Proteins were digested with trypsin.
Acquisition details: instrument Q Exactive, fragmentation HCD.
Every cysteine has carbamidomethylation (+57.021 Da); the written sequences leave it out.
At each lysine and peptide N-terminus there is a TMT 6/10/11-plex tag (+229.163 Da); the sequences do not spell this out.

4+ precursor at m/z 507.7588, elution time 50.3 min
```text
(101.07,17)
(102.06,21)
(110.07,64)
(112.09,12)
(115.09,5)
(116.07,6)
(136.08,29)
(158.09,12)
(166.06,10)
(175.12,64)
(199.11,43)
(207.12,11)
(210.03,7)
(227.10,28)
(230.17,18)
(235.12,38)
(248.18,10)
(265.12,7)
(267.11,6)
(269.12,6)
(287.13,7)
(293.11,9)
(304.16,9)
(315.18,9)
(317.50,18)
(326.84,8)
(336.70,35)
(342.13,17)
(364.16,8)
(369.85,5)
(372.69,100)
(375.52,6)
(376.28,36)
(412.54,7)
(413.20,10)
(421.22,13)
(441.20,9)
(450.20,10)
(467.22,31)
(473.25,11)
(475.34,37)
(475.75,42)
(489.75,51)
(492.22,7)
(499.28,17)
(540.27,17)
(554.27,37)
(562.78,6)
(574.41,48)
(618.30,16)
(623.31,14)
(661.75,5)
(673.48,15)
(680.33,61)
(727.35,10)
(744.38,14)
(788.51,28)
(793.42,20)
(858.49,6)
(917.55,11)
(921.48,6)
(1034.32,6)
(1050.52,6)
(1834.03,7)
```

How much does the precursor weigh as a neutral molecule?
It is 2027.006 Da, since (m/z − 1.00728) × 4 gives that value.

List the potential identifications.
QDRDPHEQLGGVYER
Estimated confidence: very strong, 99%
Next best: none found

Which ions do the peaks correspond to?
101.07,Q immonium
102.06,E immonium
110.07,H immonium
112.09,R-NH3 immonium
136.08,Y immonium
158.09,y1-NH3
175.12,y1
207.12,PH-CO internal
230.17,whole tag
235.12,PH internal
265.12,YE-CO internal
267.11,HE internal
287.13,y2-NH3
293.11,YE internal
304.16,y2
315.18,b3++
326.84,b6+++
364.16,PHE internal
369.85,b7+++
372.69,b4++
412.54,b8+++
421.22,b5++
450.20,y3-NH3
467.22,y3
473.25,b2
489.75,b6++
492.22,PHEQ internal
554.27,b7++
618.30,b8++
623.31,y5
680.33,y6
727.35,b4-NH3
744.38,b4
793.42,y7
921.48,y8
1050.52,y9

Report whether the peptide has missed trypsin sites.
Missed cleavage count: 1; located after R3.

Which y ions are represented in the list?
y1, y2, y3, y5, y6, y7, y8 and y9.

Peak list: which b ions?
b2, b3, b4, b5, b6, b7 and b8.

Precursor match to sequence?
+1.8 ppm, based on a calculated m/z of 507.7579.